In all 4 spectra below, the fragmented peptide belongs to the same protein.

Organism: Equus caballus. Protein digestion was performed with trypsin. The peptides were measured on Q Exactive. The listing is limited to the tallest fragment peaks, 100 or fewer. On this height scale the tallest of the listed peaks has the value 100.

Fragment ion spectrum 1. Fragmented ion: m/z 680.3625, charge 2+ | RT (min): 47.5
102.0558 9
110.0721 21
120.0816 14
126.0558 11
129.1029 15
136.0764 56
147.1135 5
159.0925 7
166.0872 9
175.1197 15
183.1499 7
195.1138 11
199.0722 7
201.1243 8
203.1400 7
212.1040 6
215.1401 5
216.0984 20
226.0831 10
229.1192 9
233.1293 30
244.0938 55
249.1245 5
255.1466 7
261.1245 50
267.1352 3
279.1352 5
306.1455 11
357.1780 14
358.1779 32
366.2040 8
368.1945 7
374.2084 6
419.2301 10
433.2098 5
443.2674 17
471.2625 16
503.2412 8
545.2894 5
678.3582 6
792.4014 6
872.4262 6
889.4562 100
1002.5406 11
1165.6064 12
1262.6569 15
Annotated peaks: y(1) +R at 175.1197 | y(6) at 678.3582 | y(7) +N at 792.4014 | y(8) +P at 889.4562 | y(9) +I at 1002.5406 | y(10) +Y at 1165.6064 | y(11) +P at 1262.6569 | b(2) +PP at 195.1138 | b(3) +Y at 358.1779 | b(4) +I at 471.2625 | y(2)-NH3 at 255.1466 | y(8)-NH3 at 872.4262 | a(4) at 443.2674 | internal PN at 212.1040 | internal PY-CO at 233.1293 | internal PY at 261.1245 | internal PNGV at 368.1945 | internal PYI at 374.2084 | Imm-Y at 136.0764
First choice: PPYIPNGVYSPR
Est. probability: 99%

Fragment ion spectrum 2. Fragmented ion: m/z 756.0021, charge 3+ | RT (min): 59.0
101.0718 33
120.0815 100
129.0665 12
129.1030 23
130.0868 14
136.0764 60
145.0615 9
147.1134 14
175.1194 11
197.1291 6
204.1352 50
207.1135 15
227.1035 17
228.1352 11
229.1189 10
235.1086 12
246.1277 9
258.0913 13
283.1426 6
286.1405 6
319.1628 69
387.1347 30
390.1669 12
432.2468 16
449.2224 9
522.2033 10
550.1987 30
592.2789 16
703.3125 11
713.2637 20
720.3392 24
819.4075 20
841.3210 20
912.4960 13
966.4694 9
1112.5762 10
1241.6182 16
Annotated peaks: y(1) +K at 147.1134 | y(2) +G at 204.1352 | y(3) +N[+0.9840] at 319.1628 | y(4) +I at 432.2468 | y(5) +C[+57.0215] at 592.2789 | y(6) +Q at 720.3392 | y(7) +V at 819.4075 | y(8) +F at 966.4694 | b(2) +C[+57.0215]P at 258.0913 | b(3) +E at 387.1347 | b(4) +Y at 550.1987 | b(5) +Y at 713.2637 | b(6) +Q at 841.3210 | y(1)-H2O at 129.1030 | y(1)-NH3 at 130.0868 | y(6)-NH3 at 703.3125 | a(4) at 522.2033 | internal GS at 145.0615 | internal SF-CO at 207.1135 | internal PE at 227.1035 | internal VQ at 228.1352 | internal LD at 229.1189 | internal SF at 235.1086 | internal LDG at 286.1405 | internal PEY at 390.1669 | Imm-Q at 101.0718 | Imm-F at 120.0815 | Imm-Y at 136.0764
First choice: C[+57.0215]PEYYQLDGSSFVQC[+57.0215]IN[+0.9840]GK
Est. probability: 99%

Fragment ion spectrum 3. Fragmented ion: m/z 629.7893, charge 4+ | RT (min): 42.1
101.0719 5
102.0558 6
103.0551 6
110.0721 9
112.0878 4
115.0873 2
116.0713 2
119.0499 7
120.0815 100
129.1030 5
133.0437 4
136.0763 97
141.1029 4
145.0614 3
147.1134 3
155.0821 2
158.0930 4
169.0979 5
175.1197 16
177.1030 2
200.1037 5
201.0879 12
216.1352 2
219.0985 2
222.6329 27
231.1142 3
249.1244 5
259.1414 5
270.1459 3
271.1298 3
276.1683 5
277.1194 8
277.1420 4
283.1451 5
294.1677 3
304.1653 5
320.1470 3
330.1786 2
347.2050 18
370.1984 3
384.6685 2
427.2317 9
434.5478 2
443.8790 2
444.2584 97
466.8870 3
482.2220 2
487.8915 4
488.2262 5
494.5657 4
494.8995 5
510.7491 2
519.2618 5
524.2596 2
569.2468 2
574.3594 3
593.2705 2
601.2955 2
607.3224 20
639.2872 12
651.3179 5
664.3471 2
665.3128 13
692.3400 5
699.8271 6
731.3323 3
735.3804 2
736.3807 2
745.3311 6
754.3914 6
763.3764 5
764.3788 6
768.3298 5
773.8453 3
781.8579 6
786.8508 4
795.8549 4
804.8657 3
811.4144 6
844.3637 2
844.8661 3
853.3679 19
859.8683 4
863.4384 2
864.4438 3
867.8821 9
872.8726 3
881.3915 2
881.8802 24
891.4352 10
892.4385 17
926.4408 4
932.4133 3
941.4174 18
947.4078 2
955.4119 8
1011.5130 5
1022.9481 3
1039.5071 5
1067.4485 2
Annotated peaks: y(1) +R at 175.1197 | y(2) +T at 276.1683 | y(3) +A at 347.2050 | y(4) +P at 444.2584 | y(4)²⁺ at 222.6329 | y(5) +Y at 607.3224 | y(5)²⁺ at 304.1653 | y(6) +F at 754.3914 | y(7) +G at 811.4144 | y(8) +N[+0.9840] at 926.4408 | b(2) +HR at 294.1677 | b(4) +TE at 524.2596 | b(5) +D at 639.2872 | b(5)²⁺ at 320.1470 | b(6) +E at 768.3298 | b(6)²⁺ at 384.6685 | b(8)²⁺ +IR at 519.2618 | b(10)²⁺ +YE at 665.3128 | b(10)³⁺ at 443.8790 | b(11)²⁺ +C[+57.0215] at 745.3311 | b(12)²⁺ +T at 795.8549 | b(13)²⁺ +N[+0.9840] at 853.3679 | b(13)³⁺ at 569.2468 | b(14)²⁺ +G at 881.8802 | b(15)²⁺ +F at 955.4119 | y(1)-NH3 at 158.0930 | y(2)-NH3 at 259.1414 | y(3)-NH3 at 330.1786 | y(4)-NH3 at 427.2317 | y(6)-H2O at 736.3807 | b(2)-NH3 at 277.1420 | b(8)-NH3²⁺ at 510.7491 | b(12)-H2O²⁺ at 786.8508 | b(13)-H2O²⁺ at 844.3637 | b(14)-H2O²⁺ at 872.8726 | internal PA-CO at 141.1029 | internal PA at 169.0979 | internal PAT at 270.1459 | Imm-E at 102.0558 | Imm-H at 110.0721 | Imm-R-NH3 at 112.0878 | Imm-F at 120.0815 | Imm-C(cam) at 133.0437 | Imm-Y at 136.0763 | b(13)-H2O²⁺ M+1 at 844.8661
First choice: HRTEDEIRYEC[+57.0215]TN[+0.9840]GFYPATR
Est. probability: 99%

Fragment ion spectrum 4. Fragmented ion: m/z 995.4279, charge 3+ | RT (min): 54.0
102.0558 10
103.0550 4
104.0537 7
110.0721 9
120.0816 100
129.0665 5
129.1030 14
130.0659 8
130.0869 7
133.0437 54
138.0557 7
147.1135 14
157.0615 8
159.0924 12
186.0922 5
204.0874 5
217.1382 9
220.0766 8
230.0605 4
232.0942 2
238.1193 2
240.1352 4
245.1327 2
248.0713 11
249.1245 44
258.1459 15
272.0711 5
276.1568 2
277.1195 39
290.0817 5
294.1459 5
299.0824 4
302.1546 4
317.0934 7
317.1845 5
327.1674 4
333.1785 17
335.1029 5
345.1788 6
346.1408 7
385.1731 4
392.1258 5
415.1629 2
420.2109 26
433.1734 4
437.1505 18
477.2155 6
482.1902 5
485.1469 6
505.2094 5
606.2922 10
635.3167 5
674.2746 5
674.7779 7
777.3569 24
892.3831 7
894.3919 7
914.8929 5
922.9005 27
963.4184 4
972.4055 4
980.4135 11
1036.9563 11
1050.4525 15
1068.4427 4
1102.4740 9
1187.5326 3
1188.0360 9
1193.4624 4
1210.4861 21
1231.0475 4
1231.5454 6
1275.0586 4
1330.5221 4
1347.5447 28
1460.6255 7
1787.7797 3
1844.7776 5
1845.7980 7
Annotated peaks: y(1) +K at 147.1135 | y(2) +E at 276.1568 | y(3) +G at 333.1785 | y(4) +S at 420.2109 | y(5) +W at 606.2922 | y(7) +GN at 777.3569 | y(8) +D at 892.3831 | y(9) +A at 963.4184 | y(10) +S at 1050.4525 | y(11) +C[+57.0215] at 1210.4861 | y(12) +H at 1347.5447 | y(12)²⁺ at 674.2746 | y(13) +I at 1460.6255 | y(16) +PTE at 1787.7797 | y(16)²⁺ at 894.3919 | y(17)²⁺ +G at 922.9005 | y(18)²⁺ +D at 980.4135 | y(19)²⁺ +L at 1036.9563 | y(20)²⁺ +M at 1102.4740 | y(22)²⁺ +GL at 1187.5326 | y(23)²⁺ +S at 1231.0475 | b(2) +FE at 277.1195 | b(3) +C[+57.0215] at 437.1505 | y(1)-H2O at 129.1030 | y(1)-NH3 at 130.0869 | y(2)-H2O at 258.1459 | y(11)-NH3 at 1193.4624 | y(12)-NH3 at 1330.5221 | a(2) at 249.1245 | internal LM-CO at 217.1382 | internal C[+57.0215]S-CO at 220.0766 | internal C[+57.0215]S-H2O at 230.0605 | internal SSG at 232.0942 | internal LM at 245.1327 | internal C[+57.0215]S at 248.0713 | internal EC[+57.0215]-H2O at 272.0711 | internal EC[+57.0215] at 290.0817 | internal GLM at 302.1546 | internal C[+57.0215]SS-H2O at 317.0934 | internal C[+57.0215]SS at 335.1029 | internal SSGL at 345.1788 | internal GPTE at 385.1731 | internal C[+57.0215]SSG at 392.1258 | Imm-E at 102.0558 | Imm-M at 104.0537 | Imm-H at 110.0721 | Imm-F at 120.0816 | Imm-C(cam) at 133.0437 | Imm-W at 159.0924 | y(12)²⁺ M+1 at 674.7779 | y(22)²⁺ M+1 at 1188.0360 | y(23)²⁺ M+1 at 1231.5454
First choice: FEC[+57.0215]SSGLMLDGPTEIHC[+57.0215]SADGNWSGEK
Est. probability: 99%

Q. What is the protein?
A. Complement factor H (CFH, F7E3H8).

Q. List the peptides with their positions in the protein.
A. FECSSGLMLDGPTEIHCSADGNWSGEK (184-210), PPYIPNGVYSPR (277-288), HRTEDEIRYECTNGFYPATR (292-311), CPEYYQLDGSSFVQCINGK (1032-1050).

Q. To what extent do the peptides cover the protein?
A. Covered residues: 78/1192 (7%).